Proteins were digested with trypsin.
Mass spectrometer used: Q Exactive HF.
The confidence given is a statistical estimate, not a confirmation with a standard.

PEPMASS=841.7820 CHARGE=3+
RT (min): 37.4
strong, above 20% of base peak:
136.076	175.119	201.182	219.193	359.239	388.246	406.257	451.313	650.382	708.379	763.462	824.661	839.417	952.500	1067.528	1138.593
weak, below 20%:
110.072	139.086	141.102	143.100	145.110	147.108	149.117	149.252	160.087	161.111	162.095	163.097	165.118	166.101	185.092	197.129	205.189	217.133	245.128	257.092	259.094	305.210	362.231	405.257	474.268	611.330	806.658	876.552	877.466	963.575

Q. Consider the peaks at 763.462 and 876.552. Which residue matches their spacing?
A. For a gap of 113.090, the match is leucine or isoleucine (L/I), with residue mass 113.084.

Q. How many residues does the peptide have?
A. Peptide length = 20 residues.

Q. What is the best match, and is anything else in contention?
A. [+304.2054]-TPFLLSGTTYADLMPHDLAR, confident, 99%

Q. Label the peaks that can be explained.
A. 175.12 -> y1, 359.24 -> y3, 474.27 -> y4, 611.33 -> y5, 708.38 -> y6, 839.42 -> y7, 952.50 -> y8, 1067.53 -> y9, 406.26 -> b1, 650.38 -> b3, 763.46 -> b4, 876.55 -> b5, 963.58 -> b6, 217.13 -> internal PF-CO, 245.13 -> internal PF, 110.07 -> immonium H, 136.08 -> immonium Y, 305.21 -> whole tag

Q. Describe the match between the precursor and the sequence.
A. The m/z should be 841.7788 in theory, so the error is +3.8 ppm.

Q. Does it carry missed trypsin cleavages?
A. Count: 0.

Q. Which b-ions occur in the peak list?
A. b1, b3, b4, b5 and b6.

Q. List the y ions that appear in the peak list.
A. y1, y3, y4, y5, y6, y7, y8 and y9.